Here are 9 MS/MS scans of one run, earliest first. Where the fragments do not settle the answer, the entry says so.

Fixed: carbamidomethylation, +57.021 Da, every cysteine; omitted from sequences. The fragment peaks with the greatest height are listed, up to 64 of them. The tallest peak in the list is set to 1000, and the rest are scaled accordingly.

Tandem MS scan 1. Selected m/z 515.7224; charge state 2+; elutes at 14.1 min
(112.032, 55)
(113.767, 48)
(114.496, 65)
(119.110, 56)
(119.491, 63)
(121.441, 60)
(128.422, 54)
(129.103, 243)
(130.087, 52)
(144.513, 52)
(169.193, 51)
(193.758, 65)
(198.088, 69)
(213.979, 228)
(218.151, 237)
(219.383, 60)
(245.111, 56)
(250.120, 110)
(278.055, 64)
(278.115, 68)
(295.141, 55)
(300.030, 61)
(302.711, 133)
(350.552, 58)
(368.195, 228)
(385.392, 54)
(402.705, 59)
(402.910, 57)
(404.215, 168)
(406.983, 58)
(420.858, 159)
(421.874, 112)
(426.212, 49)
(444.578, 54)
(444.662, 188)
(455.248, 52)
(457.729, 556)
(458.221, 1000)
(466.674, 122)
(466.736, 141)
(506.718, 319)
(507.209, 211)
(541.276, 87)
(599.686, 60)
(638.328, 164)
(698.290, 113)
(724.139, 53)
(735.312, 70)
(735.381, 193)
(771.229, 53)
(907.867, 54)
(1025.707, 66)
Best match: QS[Phospho]PPHGEAK (0.99)
Labelled peaks: 129.10 (y1-18), 130.09 (y1-17), 198.09 (b2-98), 218.15 (y2), 278.06 (b2-18), 295.14 (b3-98), 368.20 (y7^2), 402.71 (y8-98^2), 404.22 (y4), 466.74 (precursor-98^2), 506.72 (precursor-18^2), 507.21 (precursor-17^2), 541.28 (y5), 638.33 (y6), 735.38 (y7)

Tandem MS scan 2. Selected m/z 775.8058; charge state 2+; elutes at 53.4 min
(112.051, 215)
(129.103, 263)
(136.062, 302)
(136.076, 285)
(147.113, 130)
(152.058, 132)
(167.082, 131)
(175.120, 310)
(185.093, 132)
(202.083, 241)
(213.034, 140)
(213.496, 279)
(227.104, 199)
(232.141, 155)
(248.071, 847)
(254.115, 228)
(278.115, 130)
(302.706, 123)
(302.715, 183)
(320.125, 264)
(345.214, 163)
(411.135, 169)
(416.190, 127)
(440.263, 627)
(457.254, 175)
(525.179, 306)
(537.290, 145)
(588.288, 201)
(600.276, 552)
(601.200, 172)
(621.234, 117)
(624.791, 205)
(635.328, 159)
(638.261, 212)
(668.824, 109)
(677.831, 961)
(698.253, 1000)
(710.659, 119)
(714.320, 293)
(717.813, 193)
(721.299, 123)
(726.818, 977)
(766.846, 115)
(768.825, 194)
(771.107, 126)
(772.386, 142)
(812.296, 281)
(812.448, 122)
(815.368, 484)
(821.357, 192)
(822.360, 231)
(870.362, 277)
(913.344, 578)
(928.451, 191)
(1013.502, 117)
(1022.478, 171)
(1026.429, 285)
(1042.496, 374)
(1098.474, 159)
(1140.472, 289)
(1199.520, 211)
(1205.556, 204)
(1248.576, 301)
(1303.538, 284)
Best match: SCYNLTNPSDS[Phospho]GR (0.90); else SCYNLTNPS[Phospho]DSGR (0.05)
Labelled peaks (best match): 136.08 (Imm-Y), 167.08 (internal-PS-18), 175.12 (y1), 185.09 (internal-PS), 232.14 (y2), 248.07 (b2), 278.12 (internal-YN), 411.14 (b3), 416.19 (y4-98), 525.18 (b4), 600.28 (y6-98), 601.20 (y5), 621.23 (b5-17), 638.26 (b5), 698.25 (y6), 714.32 (y7-98), 721.30 (b6-18), 726.82 (precursor-98^2), 812.30 (y7), 815.37 (y8-98), 913.34 (y8), 928.45 (y9-98), 1026.43 (y9), 1042.50 (y10-98), 1140.47 (y10), 1205.56 (y11-98), 1303.54 (y11)

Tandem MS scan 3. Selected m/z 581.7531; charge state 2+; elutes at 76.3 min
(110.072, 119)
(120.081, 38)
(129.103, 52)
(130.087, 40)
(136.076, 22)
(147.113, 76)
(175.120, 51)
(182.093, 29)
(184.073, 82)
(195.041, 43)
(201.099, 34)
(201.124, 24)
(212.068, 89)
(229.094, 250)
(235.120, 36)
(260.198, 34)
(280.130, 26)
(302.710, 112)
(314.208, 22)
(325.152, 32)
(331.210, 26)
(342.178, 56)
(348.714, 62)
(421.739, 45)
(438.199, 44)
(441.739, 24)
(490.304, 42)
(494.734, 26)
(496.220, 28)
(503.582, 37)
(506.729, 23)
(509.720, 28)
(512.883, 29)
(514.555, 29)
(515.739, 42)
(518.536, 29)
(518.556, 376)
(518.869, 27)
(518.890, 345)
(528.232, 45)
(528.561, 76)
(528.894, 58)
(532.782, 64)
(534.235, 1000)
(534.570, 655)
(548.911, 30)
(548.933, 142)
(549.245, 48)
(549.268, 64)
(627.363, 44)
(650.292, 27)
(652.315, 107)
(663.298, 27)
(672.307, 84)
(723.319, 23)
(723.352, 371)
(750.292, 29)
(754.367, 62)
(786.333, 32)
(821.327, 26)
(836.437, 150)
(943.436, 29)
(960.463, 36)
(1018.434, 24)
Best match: NNLAS[Phospho]CYLK (0.99)
Labelled peaks: 129.10 (y1-18), 130.09 (y1-17), 136.08 (Imm-Y), 147.11 (y1), 201.10 (a2), 212.07 (b2-17), 229.09 (b2), 260.20 (y2), 325.15 (b3-17), 342.18 (b3), 652.32 (y5-98), 723.35 (y6-98), 750.29 (y5), 821.33 (y6), 836.44 (y7-98)

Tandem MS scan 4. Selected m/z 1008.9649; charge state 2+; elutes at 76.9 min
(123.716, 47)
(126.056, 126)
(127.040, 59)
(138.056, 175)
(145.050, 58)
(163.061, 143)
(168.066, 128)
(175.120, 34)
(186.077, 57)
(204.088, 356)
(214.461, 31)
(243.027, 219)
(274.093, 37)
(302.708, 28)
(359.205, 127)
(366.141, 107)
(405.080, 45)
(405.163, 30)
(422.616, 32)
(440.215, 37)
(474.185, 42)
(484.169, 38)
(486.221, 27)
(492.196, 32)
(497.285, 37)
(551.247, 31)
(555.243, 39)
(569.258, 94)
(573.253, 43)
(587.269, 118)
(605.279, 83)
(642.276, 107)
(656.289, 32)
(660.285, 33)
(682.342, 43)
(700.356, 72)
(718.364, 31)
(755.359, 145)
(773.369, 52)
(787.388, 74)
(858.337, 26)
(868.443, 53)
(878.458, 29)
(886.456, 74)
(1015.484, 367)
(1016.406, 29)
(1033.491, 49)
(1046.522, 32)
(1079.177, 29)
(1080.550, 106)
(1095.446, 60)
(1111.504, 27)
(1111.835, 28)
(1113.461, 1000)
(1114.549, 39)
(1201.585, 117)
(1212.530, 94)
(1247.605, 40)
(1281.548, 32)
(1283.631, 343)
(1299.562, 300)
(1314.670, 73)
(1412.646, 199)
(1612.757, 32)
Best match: TSSESIISVPASSTSGS[Phospho]PSR (0.70); else TSSESIISVPASSTS[Phospho]GSPSR (0.15); else TSSESIISVPASS[Phospho]TSGSPSR (0.10)
Labelled peaks (best match): 175.12 (y1), 359.21 (y3), 405.16 (b4), 474.19 (b5-18), 492.20 (b5), 587.27 (b6-18), 605.28 (b6), 700.36 (b7-18), 718.36 (b7), 787.39 (b8-18), 858.34 (y8), 886.46 (b9-18), 1015.48 (y11-98), 1016.41 (y10), 1095.45 (y11-18), 1113.46 (y11), 1114.55 (y12-98), 1201.59 (y13-98), 1212.53 (y12), 1281.55 (y13-18), 1299.56 (y13), 1314.67 (y14-98), 1412.65 (y14), 1612.76 (y16)

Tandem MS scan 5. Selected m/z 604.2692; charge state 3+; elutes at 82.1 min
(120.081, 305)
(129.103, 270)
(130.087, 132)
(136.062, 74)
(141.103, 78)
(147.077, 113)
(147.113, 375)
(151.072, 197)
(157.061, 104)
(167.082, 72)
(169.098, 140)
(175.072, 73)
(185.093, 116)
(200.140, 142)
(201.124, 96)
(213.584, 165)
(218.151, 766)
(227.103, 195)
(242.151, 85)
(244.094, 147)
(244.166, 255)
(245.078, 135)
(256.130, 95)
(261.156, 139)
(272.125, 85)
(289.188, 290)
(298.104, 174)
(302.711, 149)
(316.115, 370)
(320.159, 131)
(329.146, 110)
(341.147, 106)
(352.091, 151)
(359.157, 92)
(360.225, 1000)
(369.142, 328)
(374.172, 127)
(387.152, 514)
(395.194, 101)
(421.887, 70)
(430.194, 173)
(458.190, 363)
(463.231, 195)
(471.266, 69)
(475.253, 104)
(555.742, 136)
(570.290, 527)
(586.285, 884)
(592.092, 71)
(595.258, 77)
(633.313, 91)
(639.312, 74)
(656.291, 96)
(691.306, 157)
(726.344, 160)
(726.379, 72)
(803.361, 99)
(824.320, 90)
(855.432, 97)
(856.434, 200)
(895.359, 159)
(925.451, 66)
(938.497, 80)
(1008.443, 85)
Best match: SSSPAPEFLASS[Phospho]PPDNK (0.95)
Labelled peaks: 120.08 (Imm-F), 129.10 (y1-18), 130.09 (y1-17), 147.08 (a2), 147.11 (y1), 157.06 (b2-18), 175.07 (b2), 244.09 (b3-18), 256.13 (internal-SPA), 261.16 (y2), 272.13 (internal-SSP), 320.16 (y6-98^2), 341.15 (b4-18), 352.09 (internal-SS[Phospho]P), 359.16 (b4), 374.17 (internal-PEF), 395.19 (internal-PAPE), 430.19 (b5), 570.29 (y5), 639.31 (y6-98), 656.29 (b7), 691.31 (y12^2), 726.34 (y7-98), 803.36 (b8), 824.32 (y7), 895.36 (y8), 1008.44 (y9)

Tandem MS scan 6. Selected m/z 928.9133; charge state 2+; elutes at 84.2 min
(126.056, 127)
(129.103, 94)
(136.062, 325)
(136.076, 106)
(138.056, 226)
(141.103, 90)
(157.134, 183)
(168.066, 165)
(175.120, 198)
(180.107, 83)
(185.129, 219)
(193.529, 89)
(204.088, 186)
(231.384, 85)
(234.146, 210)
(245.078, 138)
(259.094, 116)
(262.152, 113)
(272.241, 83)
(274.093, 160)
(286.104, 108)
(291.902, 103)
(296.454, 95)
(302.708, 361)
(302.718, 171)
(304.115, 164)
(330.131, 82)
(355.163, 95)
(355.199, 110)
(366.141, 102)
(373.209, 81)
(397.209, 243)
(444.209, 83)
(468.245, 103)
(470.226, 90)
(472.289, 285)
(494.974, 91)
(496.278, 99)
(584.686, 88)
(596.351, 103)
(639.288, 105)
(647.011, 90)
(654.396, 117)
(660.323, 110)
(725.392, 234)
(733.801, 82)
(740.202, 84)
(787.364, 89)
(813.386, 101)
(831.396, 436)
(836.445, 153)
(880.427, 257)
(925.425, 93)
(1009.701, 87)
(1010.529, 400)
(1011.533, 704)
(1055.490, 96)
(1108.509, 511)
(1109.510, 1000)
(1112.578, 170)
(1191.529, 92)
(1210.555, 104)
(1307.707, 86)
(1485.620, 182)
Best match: ALSTDCTPSGDLS[Phospho]PLSR (0.99)
Labelled peaks: 157.13 (a2), 175.12 (y1), 185.13 (b2), 262.15 (y2), 286.10 (internal-STD-18), 304.12 (internal-STD), 355.20 (b4-18), 373.21 (b4), 470.23 (b5-18), 472.29 (y4), 639.29 (y5), 654.40 (y6-98), 733.80 (y13-18^2), 1010.53 (y10-98), 1108.51 (y10)

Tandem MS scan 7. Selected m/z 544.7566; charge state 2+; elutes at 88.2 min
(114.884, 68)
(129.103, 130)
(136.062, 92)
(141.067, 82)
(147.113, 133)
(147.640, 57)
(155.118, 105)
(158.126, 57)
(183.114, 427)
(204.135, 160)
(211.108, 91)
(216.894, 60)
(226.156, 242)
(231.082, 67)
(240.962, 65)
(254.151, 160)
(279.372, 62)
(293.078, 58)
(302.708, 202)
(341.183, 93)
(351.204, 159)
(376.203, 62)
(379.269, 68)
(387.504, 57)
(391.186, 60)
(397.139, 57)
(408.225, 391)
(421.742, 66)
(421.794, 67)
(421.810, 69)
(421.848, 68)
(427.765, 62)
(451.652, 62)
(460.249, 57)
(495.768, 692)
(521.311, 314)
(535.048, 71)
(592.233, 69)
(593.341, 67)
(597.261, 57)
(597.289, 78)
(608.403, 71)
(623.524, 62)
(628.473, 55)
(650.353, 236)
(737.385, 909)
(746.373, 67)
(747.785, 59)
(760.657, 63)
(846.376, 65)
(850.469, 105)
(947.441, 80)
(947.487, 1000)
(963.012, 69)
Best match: AS[Phospho]LSEIGFGK (0.99)
Labelled peaks: 129.10 (y1-18), 141.07 (b2-98), 147.11 (y1), 204.14 (y2), 254.15 (b3-98), 341.18 (b4-98), 351.20 (y3), 408.23 (y4), 460.25 (y9-98^2), 495.77 (precursor-98^2), 521.31 (y5), 650.35 (y6), 737.39 (y7), 850.47 (y8)

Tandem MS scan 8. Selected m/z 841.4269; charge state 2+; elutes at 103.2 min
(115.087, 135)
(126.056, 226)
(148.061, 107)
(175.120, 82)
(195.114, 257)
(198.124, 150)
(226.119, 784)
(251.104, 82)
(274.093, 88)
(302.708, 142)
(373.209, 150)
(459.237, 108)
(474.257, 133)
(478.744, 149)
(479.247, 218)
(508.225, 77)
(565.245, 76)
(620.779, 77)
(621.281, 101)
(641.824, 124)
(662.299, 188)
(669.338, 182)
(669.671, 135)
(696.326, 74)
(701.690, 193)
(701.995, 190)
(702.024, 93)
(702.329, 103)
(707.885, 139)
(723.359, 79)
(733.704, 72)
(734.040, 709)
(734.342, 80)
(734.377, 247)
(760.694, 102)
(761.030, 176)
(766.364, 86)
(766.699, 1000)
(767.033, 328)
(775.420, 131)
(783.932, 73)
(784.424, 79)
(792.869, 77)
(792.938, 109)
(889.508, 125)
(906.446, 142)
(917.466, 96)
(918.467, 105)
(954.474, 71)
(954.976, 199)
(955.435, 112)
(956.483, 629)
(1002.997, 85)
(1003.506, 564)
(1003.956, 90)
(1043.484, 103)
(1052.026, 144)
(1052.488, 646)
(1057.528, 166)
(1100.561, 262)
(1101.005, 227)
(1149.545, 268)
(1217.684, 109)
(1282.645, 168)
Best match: GISQT[Phospho]NLITTVTPEK (0.30); else FMREVERLM[Oxidation]TPEK (0.25); else GIS[Phospho]QTNLITTVTPEK (0.05); else something else (0.40)
Labelled peaks (best match): 373.21 (y3), 474.26 (y4), 775.42 (y7)

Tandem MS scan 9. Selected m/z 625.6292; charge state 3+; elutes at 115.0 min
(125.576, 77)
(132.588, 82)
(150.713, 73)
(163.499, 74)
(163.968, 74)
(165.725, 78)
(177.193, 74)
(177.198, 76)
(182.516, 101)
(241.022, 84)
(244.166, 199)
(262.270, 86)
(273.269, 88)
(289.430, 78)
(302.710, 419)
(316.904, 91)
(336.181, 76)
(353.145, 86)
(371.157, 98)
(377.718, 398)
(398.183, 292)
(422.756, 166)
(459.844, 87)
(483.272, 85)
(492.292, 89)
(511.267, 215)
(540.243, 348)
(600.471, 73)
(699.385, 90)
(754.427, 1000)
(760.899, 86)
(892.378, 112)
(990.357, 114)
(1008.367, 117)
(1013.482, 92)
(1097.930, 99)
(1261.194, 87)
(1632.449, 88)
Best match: SGSAS[Phospho]PAPGDTLPWNLPK (0.35); else S[Phospho]GSASPAPGDTLPWNLPK (0.15); else SGS[Phospho]ASPAPGDTLPWNLPK (0.05); else something else (0.45)
Labelled peaks (best match): 244.17 (y2), 371.16 (internal-PGDT), 377.72 (y6^2), 398.18 (internal-PWN), 511.27 (internal-LPWN), 540.24 (b7-98), 754.43 (y6), 990.36 (b11-18), 1008.37 (b11)

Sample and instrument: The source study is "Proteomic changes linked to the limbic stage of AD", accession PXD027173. Source species: Homo sapiens. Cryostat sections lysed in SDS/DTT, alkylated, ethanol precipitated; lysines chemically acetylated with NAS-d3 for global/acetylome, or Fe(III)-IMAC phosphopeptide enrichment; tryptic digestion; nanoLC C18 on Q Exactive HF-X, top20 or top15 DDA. The sample: material: brain tissue, perirhinal cortex; clinical group: Alzheimer's disease (Braak stage III-IV); extract: Fe(III)-IMAC phosphopeptide enrichment. The peptides come from proteins digested with trypsin. Ion dissociation was performed by HCD.